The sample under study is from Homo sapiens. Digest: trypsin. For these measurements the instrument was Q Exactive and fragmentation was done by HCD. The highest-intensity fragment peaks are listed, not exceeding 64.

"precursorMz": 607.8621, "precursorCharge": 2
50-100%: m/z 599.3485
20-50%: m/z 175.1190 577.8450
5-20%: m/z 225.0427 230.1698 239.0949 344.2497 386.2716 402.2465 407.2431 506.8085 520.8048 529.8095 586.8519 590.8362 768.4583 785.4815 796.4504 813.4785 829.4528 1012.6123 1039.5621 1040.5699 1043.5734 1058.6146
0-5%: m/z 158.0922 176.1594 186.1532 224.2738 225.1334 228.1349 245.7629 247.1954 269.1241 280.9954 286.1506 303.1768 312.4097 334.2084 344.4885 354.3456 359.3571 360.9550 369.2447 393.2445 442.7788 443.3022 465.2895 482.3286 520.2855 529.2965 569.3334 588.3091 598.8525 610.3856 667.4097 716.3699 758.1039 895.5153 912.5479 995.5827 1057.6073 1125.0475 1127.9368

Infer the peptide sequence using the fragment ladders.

The precursor is at m/z 607.8621, its charge is 2+, and its neutral mass is 1213.710 Da.

y series read C-terminus first; origin at water plus a proton (19.018):
y1 175.1190: +156.1012 = R
y2 303.1768: +128.0578 = Q
y3 402.2465: +99.0697 = V
y? 588.3091: +186.0626 = maybe W, or A + D, or E + G; order not shown
y? 716.3699: +128.0608 = Q
y? 829.4528: +113.0829 = L/I
From: last y ion; to: whole peptide (MH+); difference: 385.26 = R with the terminal +229.16

Take a proton (1.007) as the start and read the b series from the N-terminus:
b1 386.2716: +385.2643 = R with the terminal +229.16
b? 813.4785: +427.2069 = a gap, left open
b? 912.5479: +99.0694 = V
The whole peptide (MH+ - H2O) lies 284.16 above the last b ion, matching maybe Q + R; order not shown

Putting the steps together: [TMT6plex]-RLQ[186.0626 Da]VQR. This is not a full sequence. L = Leu or Ile.

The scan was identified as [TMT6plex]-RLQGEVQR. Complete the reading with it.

GE accounts for the 186.0626 gap (calc. 186.064).
Peptide mass: 1213.709 Da (calculated).

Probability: 0.98
Peak identities: 158.0922 = y1-NH3, 175.1190 = y1, 228.1349 = VQ internal, 230.1698 = cleaved tag, 286.1506 = y2-NH3, 303.1768 = y2, 334.2084 = b4-NH3^2, 386.2716 = b1, 402.2465 = y3, 407.2431 = b5^2, 482.3286 = b2-NH3, 520.8048 = b7^2, 588.3091 = y5, 598.8525 = precursor-H2O^2, 599.3485 = precursor-NH3^2, 610.3856 = b3-NH3, 667.4097 = b4-NH3, 716.3699 = y6, 785.4815 = a5, 796.4504 = b5-NH3, 813.4785 = b5, 829.4528 = y7, 895.5153 = b6-NH3, 912.5479 = b6